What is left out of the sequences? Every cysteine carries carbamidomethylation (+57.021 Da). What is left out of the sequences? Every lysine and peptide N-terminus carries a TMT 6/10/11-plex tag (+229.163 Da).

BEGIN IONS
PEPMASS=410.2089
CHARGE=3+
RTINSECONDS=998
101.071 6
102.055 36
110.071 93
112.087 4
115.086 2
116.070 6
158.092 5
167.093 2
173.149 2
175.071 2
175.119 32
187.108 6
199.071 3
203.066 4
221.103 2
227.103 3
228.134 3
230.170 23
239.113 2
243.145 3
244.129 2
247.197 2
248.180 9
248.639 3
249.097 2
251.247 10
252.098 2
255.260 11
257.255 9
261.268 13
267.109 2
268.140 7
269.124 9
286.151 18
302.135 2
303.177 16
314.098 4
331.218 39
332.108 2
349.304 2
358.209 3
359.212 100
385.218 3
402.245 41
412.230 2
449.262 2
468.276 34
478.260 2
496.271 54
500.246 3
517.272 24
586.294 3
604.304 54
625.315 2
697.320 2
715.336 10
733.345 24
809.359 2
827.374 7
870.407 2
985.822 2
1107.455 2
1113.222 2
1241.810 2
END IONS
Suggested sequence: EHESDVQR
Match confidence: 0.99
Residues whose order the peaks leave open: none
Fragment assignments: y1+ (175.119), y2+ (303.177), y3+ (402.245), y4+ (517.272), y5+ (604.304), y6+ (733.345), y7+ (870.407), b1+ (359.212), b2+ (496.271), b2++ (248.639), b3+ (625.315), b5+ (827.374), y1-NH3+ (158.092), y2-NH3+ (286.151), y3-NH3+ (385.218), y4-NH3+ (500.246), y5-H2O+ (586.294), y6-H2O+ (715.336), b2-H2O+ (478.260), b5-H2O+ (809.359), a1+ (331.218), a2+ (468.276), internal SD-CO (175.071), internal SD (203.066), internal VQ (228.134), internal HE-CO (239.113), internal HE-H2O (249.097), internal HE (267.109), internal SDV (302.135), internal ESD-H2O (314.098), internal ESD (332.108), Imm-Q (101.071), Imm-E (102.055), Imm-H (110.071), Imm-R-NH3 (112.087), cleaved tag (230.170)

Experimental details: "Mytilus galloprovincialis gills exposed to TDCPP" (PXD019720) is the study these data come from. Sample origin: Mytilus galloprovincialis. The sample: run type: fraction series; material: gills; mixed conditions: control, solvent control (acetone) and TDCPP 10 µg/L at 7 and 28 days; extract: high pH reversed-phase peptide fraction; fraction: fraction 1. The peptides come from proteins digested with trypsin. Tandem mass spectra were obtained on LTQ Orbitrap Elite.